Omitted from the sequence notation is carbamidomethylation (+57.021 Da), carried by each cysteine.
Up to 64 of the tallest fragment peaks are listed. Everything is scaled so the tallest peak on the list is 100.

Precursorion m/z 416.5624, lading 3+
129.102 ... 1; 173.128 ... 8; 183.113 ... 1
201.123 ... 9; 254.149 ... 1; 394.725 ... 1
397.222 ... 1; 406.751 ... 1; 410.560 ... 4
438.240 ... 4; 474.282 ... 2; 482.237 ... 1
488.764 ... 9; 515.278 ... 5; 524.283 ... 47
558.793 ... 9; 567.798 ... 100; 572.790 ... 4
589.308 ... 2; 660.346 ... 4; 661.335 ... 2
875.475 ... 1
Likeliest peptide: ISATSKADIWR
Conf.: 99%
Next best: none in contention
Molecular formula: C55H90N16O17 | Matched intensity: 95% | Backbone bonds with an ion: 8 of 10 | Precursor neutral mass: 1246.665 Da
Annotated peaks:
129.102 ... 1 ?; 173.128 ... 8 a2; 183.113 ... 1 b2-H2O
201.123 ... 9 b2; 254.149 ... 1 b3-H2O; 394.725 ... 1 y6²⁺
397.222 ... 1 ?; 406.751 ... 1 ?; 410.560 ... 4 prec-H2O³⁺
438.240 ... 4 y7²⁺; 474.282 ... 2 y3; 482.237 ... 1 ?
488.764 ... 9 y8²⁺; 515.278 ... 5 y9-H2O²⁺; 524.283 ... 47 y9²⁺
558.793 ... 9 y10-H2O²⁺; 567.798 ... 100 y10²⁺; 572.790 ... 4 ?
589.308 ... 2 y4; 660.346 ... 4 y5; 661.335 ... 2 ?
875.475 ... 1 y7

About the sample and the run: The sample: run type: standard. Spectra were acquired by HCD fragmentation. The peptides are synthetic standards.